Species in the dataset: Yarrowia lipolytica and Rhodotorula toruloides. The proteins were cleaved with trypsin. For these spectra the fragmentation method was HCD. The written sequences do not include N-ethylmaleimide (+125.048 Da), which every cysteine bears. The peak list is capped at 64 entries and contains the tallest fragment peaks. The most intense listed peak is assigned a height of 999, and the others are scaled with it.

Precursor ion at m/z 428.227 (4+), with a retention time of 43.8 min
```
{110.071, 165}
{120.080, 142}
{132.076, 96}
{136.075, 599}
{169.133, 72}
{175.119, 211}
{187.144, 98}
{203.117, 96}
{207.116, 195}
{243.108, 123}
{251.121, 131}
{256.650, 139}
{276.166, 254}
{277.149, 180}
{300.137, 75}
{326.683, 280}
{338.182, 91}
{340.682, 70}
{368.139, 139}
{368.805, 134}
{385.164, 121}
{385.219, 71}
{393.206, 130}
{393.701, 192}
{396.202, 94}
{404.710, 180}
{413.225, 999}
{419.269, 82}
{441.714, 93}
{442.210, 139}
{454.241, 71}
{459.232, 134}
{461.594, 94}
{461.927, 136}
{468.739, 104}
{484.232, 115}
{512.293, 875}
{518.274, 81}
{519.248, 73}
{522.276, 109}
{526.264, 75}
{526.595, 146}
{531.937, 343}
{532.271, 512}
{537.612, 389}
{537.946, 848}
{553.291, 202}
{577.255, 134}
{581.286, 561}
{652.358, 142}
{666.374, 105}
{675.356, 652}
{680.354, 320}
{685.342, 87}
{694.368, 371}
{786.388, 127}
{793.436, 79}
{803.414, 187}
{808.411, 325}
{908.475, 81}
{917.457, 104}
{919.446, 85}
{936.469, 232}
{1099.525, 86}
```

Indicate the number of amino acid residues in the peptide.
Residue count: 13.

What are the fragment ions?
175.119 -> y1+, 276.166 -> y2+, 413.225 -> y3+, 207.116 -> y3++, 512.293 -> y4+, 256.650 -> y4++, 675.356 -> y5+, 338.182 -> y5++, 803.414 -> y6+, 917.457 -> y7+, 459.232 -> y7++, 461.594 -> y11+++, 537.612 -> y12+++, 484.232 -> b3+, 581.286 -> b4+, 680.354 -> b5+, 340.682 -> b5++, 793.436 -> b6+, 454.241 -> b7++, 518.274 -> b8++, 396.202 -> y3-NH3+, 786.388 -> y6-NH3+, 393.206 -> y6-H2O++, 393.701 -> y6-NH3++, 300.137 -> a2+, 553.291 -> a4+, 652.358 -> a5+, 243.108 -> int(NQ), 385.164 -> int(CR), 110.071 -> immonium H, 136.075 -> immonium Y, 461.927 -> y11+++ isotope

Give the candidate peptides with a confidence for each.
VCRPVLNQYVHTR (near certain, 99%)

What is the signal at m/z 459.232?
At m/z 459.232: y7++, corresponding to the last 7 residues (NQYVHTR), charge 2+.